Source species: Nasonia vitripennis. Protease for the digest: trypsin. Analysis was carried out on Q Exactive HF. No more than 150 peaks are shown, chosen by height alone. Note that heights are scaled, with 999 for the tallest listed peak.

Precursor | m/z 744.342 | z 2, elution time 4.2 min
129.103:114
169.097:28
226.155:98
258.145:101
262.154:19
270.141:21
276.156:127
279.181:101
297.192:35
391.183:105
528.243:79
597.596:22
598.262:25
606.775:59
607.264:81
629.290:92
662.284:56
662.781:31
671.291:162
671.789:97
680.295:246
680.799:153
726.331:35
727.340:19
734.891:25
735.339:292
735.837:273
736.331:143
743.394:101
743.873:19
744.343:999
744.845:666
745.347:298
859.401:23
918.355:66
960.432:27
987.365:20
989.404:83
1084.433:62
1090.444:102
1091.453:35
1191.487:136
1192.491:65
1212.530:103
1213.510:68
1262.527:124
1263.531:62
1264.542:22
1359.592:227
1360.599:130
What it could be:
1. KPATTAC(cam)ETHDEK: 0.99
Calculated mass: 1486.6722 Da; Cleavages seen: 11 of 12; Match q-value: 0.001; Measured neutral mass: 1486.669 Da; Order taken from the database: C7-E8
Peak labels:
| m/z | ion |
|---|---|
| 276.16 | y2 +EK |
| 391.18 | y3 +D |
| 528.24 | y4 +H |
| 629.29 | y5 +T |
| 918.36 | y7 +C(cam)E |
| 989.40 | y8 +A |
| 1090.44 | y9 +T |
| 1191.49 | y10 +T |
| 1262.53 | y11 +A |
| 1359.59 | y12 +P |
| 680.30 | y12²⁺ |
| 226.16 | b2 +KP |
| 297.19 | b3 +A |
| 859.40 | b8 |
| 960.43 | b9 +T |
| 1212.53 | b11 +HD |
| 606.78 | b11²⁺ |
| 671.29 | b12²⁺ +E |
| 129.10 | y1-H2O |
| 258.15 | y2-H2O |
| 279.18 | b3-H2O |
| 598.26 | b11-NH3²⁺ |
| 662.28 | b12-H2O²⁺ |
| 735.34 | precursor-H2O²⁺ |
| 744.34 | precursor²⁺ |
| 169.10 | internal PA |
| 662.78 | b12-H2O²⁺ isotope |
| 671.79 | b12²⁺ isotope |
| 680.80 | y12²⁺ isotope |
| 735.84 | precursor-H2O²⁺ isotope |
| 744.85 | precursor²⁺ isotope |
| 745.35 | precursor²⁺ 2nd isotope |
| 1091.45 | y9 isotope |
| 1192.49 | y10 isotope |
| 1263.53 | y11 isotope |
| 1264.54 | y11 2nd isotope |
| 1360.60 | y12 isotope |